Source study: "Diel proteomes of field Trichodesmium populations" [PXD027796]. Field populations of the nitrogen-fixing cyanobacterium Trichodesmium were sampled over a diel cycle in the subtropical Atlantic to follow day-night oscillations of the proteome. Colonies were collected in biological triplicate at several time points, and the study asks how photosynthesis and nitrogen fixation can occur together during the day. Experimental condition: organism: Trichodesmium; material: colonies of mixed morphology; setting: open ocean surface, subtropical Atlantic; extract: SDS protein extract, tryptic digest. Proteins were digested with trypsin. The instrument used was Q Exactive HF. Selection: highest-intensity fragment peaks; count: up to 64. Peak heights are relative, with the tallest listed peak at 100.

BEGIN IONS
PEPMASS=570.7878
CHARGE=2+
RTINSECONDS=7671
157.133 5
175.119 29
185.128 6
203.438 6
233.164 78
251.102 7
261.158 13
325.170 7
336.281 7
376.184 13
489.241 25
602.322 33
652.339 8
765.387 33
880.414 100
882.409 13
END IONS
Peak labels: y1 +R (175.119), y4 +QAD (489.241), y5 +L (602.322), y6 +Y (765.387), y7 +D (880.414), b2 +FL (261.158), b3 +D (376.184), b5 +YL (652.339), a2 (233.164)
Peptide: FLDYLQADR
Estimated confidence: confident
Could also be: none found
Formula: C52H77N13O16
Precursor error: -0.1 ppm
Cleavages seen: 5 of 8
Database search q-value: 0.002
Observed mass: 1139.561 Da